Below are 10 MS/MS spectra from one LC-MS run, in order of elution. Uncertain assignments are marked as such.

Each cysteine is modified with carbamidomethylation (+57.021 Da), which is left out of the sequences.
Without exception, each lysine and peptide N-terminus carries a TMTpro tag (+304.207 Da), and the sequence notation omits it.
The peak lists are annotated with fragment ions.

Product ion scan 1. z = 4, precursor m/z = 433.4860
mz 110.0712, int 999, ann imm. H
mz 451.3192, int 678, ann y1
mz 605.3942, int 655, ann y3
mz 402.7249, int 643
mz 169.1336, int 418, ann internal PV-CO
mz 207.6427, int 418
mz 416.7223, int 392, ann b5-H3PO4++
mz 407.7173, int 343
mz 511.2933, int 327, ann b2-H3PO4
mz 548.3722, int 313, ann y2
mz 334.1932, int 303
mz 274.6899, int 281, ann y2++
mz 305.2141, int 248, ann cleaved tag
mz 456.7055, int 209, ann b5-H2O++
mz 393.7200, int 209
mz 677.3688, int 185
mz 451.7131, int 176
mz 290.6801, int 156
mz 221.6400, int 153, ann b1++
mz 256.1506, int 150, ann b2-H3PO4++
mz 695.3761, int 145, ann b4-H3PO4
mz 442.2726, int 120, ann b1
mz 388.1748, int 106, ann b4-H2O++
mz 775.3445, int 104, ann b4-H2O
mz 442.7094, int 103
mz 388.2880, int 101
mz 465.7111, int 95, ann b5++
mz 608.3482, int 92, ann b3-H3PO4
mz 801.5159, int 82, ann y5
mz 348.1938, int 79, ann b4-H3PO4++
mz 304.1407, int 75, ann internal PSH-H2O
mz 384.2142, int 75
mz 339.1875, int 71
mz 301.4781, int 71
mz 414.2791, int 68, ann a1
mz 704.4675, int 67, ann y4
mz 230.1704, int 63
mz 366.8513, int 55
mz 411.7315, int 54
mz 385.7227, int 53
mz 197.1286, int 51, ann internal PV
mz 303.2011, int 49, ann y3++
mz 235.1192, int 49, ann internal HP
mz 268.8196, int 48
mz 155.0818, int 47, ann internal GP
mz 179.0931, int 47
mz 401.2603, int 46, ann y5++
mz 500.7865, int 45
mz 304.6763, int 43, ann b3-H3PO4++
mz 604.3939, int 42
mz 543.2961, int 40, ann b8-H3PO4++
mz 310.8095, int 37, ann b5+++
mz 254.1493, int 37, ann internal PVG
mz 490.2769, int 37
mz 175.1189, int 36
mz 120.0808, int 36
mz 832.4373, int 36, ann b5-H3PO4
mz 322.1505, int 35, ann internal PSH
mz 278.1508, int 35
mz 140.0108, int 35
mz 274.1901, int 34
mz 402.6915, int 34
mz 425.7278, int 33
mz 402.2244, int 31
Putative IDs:
#1 HS[+79.9663]PSHPVGPK	very high, 99%
Share of listed intensity explained: 64%

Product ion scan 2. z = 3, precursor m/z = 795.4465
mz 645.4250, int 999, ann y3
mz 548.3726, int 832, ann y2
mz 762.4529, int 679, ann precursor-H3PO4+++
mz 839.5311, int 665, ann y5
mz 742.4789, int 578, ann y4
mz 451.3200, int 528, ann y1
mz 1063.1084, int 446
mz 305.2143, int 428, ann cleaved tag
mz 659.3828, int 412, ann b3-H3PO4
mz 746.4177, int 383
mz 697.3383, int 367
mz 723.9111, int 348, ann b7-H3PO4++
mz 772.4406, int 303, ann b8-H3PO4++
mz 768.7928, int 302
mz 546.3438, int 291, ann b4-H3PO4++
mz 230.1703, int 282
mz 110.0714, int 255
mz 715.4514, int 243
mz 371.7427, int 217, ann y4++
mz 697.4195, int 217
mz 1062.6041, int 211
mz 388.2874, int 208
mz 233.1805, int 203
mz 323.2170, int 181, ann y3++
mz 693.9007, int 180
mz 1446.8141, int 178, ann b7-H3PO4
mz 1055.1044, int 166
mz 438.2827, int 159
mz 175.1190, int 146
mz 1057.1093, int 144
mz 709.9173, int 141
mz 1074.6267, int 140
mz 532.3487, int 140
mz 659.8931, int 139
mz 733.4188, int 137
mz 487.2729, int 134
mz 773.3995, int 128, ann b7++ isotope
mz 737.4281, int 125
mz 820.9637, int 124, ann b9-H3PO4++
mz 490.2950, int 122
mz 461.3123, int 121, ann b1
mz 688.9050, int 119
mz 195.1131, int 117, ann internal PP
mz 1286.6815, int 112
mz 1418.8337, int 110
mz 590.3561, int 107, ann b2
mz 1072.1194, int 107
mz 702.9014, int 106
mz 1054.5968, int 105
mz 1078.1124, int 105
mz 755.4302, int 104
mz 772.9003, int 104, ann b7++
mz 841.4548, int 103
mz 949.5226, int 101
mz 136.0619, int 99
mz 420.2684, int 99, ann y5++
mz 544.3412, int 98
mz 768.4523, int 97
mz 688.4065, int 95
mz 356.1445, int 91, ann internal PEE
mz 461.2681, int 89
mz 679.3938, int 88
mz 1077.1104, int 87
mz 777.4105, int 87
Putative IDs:
#1 RES[+79.9663]KPEEPPPPK picked at isotope +1	very high, 99%
Share of listed intensity explained: 53%
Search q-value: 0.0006

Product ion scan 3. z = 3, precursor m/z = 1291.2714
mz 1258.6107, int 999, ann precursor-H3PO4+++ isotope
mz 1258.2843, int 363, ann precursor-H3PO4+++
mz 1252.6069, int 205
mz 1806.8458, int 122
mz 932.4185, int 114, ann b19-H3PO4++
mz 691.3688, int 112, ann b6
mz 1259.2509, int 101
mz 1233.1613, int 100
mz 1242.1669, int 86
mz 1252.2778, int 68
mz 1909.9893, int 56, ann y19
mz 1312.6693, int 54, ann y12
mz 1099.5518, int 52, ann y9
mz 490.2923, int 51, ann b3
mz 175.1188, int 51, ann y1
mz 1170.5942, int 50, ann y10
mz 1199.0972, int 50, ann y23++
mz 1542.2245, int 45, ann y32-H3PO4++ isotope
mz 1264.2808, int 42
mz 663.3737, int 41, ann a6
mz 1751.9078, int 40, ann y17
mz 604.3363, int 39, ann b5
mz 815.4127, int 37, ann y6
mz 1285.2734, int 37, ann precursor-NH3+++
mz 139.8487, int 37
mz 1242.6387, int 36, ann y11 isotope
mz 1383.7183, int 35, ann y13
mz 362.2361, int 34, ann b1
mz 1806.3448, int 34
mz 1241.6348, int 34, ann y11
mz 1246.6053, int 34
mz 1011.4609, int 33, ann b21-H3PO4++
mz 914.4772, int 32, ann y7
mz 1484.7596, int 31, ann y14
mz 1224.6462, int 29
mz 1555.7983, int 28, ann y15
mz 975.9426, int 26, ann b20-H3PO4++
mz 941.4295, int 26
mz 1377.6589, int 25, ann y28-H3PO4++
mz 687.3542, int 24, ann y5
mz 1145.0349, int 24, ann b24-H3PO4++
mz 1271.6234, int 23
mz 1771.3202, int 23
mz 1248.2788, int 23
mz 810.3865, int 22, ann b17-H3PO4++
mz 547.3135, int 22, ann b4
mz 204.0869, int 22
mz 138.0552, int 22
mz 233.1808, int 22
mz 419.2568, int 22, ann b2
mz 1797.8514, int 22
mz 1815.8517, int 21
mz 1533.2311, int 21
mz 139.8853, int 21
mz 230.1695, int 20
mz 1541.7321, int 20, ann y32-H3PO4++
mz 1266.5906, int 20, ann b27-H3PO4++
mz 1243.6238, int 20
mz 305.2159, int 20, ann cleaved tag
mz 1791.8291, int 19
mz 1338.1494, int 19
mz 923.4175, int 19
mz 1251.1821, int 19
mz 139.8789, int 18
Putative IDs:
#1 GGAGGSPGSSSGSGS[+79.9663]SREDSAPVATAAAAGQVQQQQQR picked at isotope +1	very low, 35%
#2 GGAGGSPGSSS[+79.9663]GSGSSREDSAPVATAAAAGQVQQQQQR picked at isotope +1	very low, 25%
#3 GGAGGSPGSSSGS[+79.9663]GSSREDSAPVATAAAAGQVQQQQQR picked at isotope +1	very low, 20%
#4 GGAGGSPGSS[+79.9663]SGSGSSREDSAPVATAAAAGQVQQQQQR picked at isotope +1	very low, 10%
These differ only in where the modification sits.

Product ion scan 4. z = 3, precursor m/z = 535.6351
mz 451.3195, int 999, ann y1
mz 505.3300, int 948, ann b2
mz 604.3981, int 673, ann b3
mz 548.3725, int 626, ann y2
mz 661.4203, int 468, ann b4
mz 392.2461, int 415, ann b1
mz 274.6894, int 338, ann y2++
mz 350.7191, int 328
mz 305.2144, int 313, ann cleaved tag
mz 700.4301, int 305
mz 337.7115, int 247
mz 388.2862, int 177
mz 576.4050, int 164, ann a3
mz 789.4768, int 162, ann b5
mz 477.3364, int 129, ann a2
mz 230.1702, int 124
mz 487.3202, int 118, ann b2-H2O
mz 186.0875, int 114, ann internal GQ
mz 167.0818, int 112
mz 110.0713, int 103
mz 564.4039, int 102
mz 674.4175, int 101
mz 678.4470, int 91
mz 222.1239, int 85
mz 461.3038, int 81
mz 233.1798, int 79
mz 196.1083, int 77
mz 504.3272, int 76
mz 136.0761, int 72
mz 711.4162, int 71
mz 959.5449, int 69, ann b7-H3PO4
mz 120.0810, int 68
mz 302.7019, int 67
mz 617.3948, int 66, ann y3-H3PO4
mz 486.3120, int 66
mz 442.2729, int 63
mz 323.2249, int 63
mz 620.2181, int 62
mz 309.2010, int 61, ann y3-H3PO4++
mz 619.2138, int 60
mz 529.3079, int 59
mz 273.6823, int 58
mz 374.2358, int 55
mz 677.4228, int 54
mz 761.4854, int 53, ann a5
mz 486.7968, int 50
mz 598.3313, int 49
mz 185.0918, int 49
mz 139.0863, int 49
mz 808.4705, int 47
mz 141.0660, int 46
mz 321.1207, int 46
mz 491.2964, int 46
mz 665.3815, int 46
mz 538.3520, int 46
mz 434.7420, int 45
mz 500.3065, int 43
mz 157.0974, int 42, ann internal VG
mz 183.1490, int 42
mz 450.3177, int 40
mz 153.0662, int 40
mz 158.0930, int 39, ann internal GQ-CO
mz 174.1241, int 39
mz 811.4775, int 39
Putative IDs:
#1 SLVGQTS[+79.9663]PK	very high, 98%
Share of listed intensity explained: 61%

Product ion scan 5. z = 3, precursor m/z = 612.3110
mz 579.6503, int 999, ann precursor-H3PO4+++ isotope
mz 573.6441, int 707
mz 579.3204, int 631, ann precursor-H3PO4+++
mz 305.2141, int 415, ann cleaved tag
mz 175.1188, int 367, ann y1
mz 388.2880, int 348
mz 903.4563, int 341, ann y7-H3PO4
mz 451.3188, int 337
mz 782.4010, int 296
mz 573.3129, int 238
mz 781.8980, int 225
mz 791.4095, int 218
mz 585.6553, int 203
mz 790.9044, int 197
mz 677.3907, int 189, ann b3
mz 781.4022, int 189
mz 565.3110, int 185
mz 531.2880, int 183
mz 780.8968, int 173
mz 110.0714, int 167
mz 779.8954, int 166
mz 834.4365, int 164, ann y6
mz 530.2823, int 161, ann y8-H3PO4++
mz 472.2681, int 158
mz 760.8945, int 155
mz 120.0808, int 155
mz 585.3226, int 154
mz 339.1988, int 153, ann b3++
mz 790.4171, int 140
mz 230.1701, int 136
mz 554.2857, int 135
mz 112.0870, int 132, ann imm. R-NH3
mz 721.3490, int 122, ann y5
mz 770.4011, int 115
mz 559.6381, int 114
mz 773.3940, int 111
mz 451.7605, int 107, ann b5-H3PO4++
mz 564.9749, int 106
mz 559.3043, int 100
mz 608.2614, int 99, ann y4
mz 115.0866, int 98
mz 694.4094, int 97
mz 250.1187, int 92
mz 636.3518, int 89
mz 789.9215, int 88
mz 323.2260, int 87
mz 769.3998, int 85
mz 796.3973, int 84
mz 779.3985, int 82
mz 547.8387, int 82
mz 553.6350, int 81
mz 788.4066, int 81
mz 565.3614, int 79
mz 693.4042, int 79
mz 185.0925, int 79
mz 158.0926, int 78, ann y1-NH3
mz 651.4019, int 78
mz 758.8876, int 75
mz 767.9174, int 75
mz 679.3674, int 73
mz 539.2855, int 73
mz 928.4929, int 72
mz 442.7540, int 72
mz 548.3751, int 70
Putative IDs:
#1 RTDRS[+79.9663]ILCCLR picked at isotope +1	very high, 99%
Share of listed intensity explained: 35%
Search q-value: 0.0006

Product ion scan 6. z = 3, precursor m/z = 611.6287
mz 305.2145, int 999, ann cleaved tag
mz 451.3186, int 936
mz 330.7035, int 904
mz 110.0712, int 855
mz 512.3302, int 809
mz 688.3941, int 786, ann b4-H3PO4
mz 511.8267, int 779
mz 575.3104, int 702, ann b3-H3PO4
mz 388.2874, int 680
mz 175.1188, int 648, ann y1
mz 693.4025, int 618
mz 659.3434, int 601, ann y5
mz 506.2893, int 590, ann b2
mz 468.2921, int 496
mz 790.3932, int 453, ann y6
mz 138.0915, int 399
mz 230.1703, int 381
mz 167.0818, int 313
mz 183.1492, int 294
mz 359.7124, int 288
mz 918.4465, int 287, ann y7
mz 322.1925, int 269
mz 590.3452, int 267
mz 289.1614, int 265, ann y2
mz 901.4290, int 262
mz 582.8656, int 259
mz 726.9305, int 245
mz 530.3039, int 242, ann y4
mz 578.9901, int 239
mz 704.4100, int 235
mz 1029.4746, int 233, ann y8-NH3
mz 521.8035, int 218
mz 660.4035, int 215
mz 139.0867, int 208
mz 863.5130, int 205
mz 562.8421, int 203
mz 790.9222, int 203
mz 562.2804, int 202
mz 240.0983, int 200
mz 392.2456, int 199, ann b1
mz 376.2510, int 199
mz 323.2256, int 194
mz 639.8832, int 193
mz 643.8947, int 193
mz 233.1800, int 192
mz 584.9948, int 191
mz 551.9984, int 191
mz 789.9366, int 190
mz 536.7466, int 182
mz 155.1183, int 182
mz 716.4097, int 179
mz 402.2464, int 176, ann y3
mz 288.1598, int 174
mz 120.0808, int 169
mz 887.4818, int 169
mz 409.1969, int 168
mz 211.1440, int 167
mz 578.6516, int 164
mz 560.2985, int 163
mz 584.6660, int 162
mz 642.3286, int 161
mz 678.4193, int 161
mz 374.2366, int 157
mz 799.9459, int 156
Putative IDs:
#1 SNS[+79.9663]IQQMEQLNR picked at isotope +1	very high, 99%
Share of listed intensity explained: 29%
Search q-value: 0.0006

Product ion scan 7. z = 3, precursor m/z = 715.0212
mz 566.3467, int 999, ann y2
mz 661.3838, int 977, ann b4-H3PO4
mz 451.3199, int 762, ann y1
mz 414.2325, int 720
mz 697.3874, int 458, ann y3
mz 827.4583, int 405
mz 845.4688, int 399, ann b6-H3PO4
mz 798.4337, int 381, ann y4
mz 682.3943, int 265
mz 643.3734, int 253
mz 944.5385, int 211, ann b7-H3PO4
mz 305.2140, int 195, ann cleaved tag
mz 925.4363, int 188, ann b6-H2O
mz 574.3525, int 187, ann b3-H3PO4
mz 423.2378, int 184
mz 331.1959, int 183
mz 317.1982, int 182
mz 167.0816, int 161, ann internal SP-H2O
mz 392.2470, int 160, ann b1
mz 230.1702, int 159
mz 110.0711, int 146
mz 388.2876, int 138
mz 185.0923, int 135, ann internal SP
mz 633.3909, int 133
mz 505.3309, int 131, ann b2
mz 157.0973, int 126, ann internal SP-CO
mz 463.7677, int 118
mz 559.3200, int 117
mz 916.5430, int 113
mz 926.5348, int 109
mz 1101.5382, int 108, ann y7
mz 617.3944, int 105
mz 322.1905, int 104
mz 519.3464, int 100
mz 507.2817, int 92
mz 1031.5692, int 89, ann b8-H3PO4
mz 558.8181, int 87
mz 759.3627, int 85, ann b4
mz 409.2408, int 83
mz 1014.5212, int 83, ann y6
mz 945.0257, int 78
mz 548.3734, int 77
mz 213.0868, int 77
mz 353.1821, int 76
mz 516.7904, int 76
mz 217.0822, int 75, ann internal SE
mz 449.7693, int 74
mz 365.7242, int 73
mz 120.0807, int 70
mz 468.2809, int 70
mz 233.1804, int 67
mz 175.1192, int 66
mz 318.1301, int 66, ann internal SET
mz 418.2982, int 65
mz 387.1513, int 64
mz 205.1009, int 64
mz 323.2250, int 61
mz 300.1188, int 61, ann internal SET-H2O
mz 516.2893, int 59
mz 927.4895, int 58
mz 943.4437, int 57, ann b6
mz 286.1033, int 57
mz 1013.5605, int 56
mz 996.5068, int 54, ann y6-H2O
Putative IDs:
#1 SIS[+79.9663]SPSVSSETMDK	low, 60%
#2 SISS[+79.9663]PSVSSETMDK	very low, 35%
These differ only in where the modification sits.

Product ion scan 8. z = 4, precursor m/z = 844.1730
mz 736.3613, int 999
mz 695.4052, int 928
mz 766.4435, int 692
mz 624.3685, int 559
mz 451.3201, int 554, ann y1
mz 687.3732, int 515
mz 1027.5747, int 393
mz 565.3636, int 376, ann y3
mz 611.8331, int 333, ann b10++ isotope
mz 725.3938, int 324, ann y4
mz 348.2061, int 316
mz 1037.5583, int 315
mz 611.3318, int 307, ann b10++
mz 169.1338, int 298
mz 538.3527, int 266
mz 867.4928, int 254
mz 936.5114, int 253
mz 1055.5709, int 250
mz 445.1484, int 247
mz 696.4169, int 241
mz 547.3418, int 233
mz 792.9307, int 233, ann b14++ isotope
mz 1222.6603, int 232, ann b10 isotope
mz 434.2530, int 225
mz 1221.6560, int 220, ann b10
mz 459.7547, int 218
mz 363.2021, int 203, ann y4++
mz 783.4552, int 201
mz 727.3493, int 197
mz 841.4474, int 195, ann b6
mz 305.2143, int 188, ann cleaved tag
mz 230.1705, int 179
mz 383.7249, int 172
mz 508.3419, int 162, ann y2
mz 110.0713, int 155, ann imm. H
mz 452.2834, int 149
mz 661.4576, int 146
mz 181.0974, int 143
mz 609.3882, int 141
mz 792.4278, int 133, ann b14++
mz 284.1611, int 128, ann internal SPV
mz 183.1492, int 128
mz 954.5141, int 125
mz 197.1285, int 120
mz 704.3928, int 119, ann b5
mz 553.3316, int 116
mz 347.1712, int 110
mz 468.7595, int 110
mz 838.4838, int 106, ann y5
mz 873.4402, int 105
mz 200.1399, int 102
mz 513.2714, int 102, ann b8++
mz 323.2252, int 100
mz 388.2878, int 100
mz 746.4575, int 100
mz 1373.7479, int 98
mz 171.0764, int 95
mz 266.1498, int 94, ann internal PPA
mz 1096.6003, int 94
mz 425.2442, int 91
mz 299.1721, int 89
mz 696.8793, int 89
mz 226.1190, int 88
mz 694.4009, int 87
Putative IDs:
#1 GGPTSHPSPVPPPASSPS[+79.9663]PLSGSALCGGK picked at isotope +2	very low, 30%
#2 GGPTSHPSPVPPPASS[+79.9663]PSPLSGSALCGGK picked at isotope +2	very low, 30%
#3 GGPTSHPSPVPPPASSPSPLS[+79.9663]GSALCGGK picked at isotope +2	very low, 10%
#4 GGPTSHPSPVPPPASSPSPLSGS[+79.9663]ALCGGK picked at isotope +2	very low, 10%
These differ only in where the modification sits.

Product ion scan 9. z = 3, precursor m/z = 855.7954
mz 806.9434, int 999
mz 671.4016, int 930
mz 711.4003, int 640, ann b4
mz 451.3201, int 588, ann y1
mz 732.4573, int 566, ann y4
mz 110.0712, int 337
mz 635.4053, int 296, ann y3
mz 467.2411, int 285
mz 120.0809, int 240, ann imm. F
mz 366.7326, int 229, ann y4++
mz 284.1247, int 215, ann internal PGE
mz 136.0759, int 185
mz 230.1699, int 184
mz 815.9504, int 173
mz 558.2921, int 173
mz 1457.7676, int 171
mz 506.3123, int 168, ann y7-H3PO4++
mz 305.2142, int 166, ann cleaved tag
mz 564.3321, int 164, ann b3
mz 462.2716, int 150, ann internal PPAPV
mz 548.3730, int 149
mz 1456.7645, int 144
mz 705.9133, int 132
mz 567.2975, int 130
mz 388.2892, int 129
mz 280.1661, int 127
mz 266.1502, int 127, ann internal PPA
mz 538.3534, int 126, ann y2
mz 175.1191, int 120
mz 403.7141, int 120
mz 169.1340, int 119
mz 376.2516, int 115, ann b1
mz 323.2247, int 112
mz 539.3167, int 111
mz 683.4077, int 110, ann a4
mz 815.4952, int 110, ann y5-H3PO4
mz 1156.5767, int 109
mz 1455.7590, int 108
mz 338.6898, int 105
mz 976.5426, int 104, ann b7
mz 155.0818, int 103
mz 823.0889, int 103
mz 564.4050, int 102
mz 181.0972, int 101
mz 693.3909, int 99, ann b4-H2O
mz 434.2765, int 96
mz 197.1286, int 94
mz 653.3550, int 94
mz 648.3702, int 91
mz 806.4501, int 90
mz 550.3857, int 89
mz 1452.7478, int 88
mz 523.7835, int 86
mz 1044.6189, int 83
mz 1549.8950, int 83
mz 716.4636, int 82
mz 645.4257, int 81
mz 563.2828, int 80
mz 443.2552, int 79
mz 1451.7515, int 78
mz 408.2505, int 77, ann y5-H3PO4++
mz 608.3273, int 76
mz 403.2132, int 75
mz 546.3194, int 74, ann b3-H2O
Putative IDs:
#1 ASTFPPAPVPGEPVT[+79.9663]PPSK picked at isotope +1	very high, 99%
Share of listed intensity explained: 38%
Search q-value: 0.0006

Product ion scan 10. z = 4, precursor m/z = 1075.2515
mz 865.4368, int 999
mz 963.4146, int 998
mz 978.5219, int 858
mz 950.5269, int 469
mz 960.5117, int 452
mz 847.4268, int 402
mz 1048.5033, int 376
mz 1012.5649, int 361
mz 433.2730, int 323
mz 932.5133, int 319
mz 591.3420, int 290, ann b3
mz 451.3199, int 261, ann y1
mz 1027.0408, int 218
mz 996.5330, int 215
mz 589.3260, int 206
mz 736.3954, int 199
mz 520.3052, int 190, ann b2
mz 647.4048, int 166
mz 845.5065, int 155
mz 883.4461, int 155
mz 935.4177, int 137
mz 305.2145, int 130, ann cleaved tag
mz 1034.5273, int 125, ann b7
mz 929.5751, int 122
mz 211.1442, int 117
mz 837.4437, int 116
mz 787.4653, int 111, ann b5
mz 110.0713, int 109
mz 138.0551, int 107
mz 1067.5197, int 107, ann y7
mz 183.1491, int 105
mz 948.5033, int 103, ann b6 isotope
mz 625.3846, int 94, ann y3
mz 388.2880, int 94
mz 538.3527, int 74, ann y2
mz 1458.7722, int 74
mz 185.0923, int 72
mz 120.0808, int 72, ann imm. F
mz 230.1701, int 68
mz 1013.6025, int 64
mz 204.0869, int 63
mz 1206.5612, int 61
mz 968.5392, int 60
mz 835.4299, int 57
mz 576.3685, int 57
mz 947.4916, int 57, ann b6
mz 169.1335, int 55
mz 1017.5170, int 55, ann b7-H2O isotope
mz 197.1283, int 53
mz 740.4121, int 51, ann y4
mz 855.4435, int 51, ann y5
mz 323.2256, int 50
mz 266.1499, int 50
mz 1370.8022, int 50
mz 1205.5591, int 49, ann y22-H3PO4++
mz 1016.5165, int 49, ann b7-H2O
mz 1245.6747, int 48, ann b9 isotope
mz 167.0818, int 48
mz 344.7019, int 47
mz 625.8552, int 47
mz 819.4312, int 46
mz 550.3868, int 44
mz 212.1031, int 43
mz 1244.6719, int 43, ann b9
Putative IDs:
#1 SQAPVCSPLVFSDPLMGPASASSSNPSSS[+79.9663]PDDDSSK picked at isotope +1	low, 40%
#2 SQAPVCSPLVFSDPLMGPASASSSNPS[+79.9663]SSPDDDSSK picked at isotope +1	very low, 10%
#3 SQAPVCSPLVFSDPLMGPASASSSNPSS[+79.9663]SPDDDSSK picked at isotope +1	very low, 10%
#4 SQAPVCSPLVFSDPLMGPASASSS[+79.9663]NPSSSPDDDSSK picked at isotope +1	very low, 5%
These differ only in where the modification sits.

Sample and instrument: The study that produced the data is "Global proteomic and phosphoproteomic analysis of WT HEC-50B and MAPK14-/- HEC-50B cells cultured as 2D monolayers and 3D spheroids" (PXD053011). The sample derives from Homo sapiens. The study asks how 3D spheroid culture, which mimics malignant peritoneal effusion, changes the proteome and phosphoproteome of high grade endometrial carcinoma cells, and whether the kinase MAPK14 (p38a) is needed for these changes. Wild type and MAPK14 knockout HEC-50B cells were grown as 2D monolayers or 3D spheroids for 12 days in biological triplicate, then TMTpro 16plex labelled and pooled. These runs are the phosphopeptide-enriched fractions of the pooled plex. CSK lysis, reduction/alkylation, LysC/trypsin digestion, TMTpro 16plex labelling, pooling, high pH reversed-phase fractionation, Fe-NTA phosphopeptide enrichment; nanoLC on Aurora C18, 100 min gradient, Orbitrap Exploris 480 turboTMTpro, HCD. Experimental condition: strain: HEC-50B; material: cells; time: 12 days culture; extract: phosphopeptides (Fe-NTA enrichment); mixed conditions: wild type and MAPK14 knockout, 2D monolayer and 3D spheroid; fraction: 1. Digestion was done with trypsin. MS2 spectra: HCD, acquired on Orbitrap Exploris 480.